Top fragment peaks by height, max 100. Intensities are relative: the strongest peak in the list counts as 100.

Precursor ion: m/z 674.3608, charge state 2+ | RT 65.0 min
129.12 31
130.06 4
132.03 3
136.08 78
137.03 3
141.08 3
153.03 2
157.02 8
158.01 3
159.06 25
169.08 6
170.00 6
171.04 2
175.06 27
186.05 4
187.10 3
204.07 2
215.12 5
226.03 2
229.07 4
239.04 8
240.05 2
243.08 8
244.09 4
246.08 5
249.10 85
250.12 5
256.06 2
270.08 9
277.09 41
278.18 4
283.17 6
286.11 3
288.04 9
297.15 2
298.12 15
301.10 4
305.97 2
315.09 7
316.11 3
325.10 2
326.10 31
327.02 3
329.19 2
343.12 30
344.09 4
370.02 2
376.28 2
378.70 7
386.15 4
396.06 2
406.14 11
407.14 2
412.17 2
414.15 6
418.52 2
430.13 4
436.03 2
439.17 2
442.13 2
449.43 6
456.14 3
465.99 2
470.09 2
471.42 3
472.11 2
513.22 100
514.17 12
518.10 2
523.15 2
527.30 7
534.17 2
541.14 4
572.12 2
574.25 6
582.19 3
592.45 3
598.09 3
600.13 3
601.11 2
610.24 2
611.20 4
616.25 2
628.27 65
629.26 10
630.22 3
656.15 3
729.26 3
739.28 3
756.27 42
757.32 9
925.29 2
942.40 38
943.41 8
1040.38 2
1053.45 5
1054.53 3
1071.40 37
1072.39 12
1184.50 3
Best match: YLEWKDGIPAR
Confidence: firm, 99%
Modified residues: none
Molecular formula: C63H94N16O17
Theoretical neutral mass: 1346.6983 Da
Precursor error: +6.5 ppm
Protein: Putative baseplate assembly protein (ORF75, F1D197)
Precursor neutral mass: 1346.707 Da
Peaks accounted for: 175.06 [y1 +R]; 246.08 [y2 +A]; 343.12 [y3 +P]; 456.14 [y4 +I]; 513.22 [y5 +G]; 628.27 [y6 +D]; 756.27 [y7 +K]; 942.40 [y8 +W]; 1071.40 [y9 +E]; 1184.50 [y10 +L]; 277.09 [b2 +YL]; 406.14 [b3 +E]; 157.02 [y1-H2O]; 229.07 [y2-NH3]; 325.10 [y3-H2O]; 326.10 [y3-NH3]; 610.24 [y6-H2O]; 611.20 [y6-NH3]; 1053.45 [y9-H2O]; 574.25 [b4-H2O]; 249.10 [a2]; 159.06 [imm(W)]; 407.14 [b3 13C]; 514.17 [y5 13C]; 629.26 [y6 13C]; 757.32 [y7 13C]; 943.41 [y8 13C]; 1072.39 [y9 13C]

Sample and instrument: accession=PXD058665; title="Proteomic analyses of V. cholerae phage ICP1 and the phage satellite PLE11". The study's record names Vibrio cholerae O1 biovar El Tor str. N16961 and Vibrio phage ICP1_2006_E. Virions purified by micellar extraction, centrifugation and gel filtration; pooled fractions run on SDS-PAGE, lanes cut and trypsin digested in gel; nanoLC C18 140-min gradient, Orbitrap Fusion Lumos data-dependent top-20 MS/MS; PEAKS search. Experimental condition: strain: ICP1_2006_Dha_E deltaCRISPR deltacas2-3; material: purified ICP1 virions; genotype: PLE-negative host; treatment: infection with ICP1_2006_Dha_E deltaCRISPR deltacas2-3 at MOI 2.5. The proteins had been digested by trypsin. Tandem mass spectra were obtained on Orbitrap Fusion Lumos by means of HCD fragmentation. Fragment masses are of low resolution, good to about 0.5 m/z.